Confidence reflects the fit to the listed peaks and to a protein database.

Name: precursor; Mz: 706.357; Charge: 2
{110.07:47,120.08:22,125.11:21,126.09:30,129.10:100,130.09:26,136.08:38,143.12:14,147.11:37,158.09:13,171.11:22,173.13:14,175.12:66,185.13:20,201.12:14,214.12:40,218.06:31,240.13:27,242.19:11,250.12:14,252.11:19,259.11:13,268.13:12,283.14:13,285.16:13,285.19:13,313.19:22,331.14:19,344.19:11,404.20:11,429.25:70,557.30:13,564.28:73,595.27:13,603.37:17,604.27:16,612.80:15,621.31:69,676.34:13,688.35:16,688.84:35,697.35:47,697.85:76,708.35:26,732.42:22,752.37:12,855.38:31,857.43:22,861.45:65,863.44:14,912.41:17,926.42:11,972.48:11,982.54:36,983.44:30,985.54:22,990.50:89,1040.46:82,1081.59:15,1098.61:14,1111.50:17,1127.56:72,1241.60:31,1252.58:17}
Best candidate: [Acetyl]-KNHEEEMLALR (0.85)
Modifications: acetylation on the N-terminus
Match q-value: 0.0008
Taxon: Homo sapiens
Observed mass: 1410.699 Da
Matched peaks:
imm. H 110.07
a1 143.12
y1-NH3 158.09
b1 171.11
y1 175.12
int LA 185.13
int NH 252.11
b2-NH3 268.13
b3-H2O 404.20
y9(2+) 564.28
y5 603.37
y10(2+) 621.31
precursor-H2O(2+) 697.35
precursor-NH3(2+) 697.85
y6 732.42
y7 861.45
y8-H2O 972.48
y8 990.50
y9 1127.56
y10 1241.60

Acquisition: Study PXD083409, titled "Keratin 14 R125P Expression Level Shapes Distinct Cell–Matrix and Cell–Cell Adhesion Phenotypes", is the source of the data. In terms of species, the sample is from Homo sapiens. The proteins had been digested by trypsin. Mass spectrometer used: Q Exactive HF.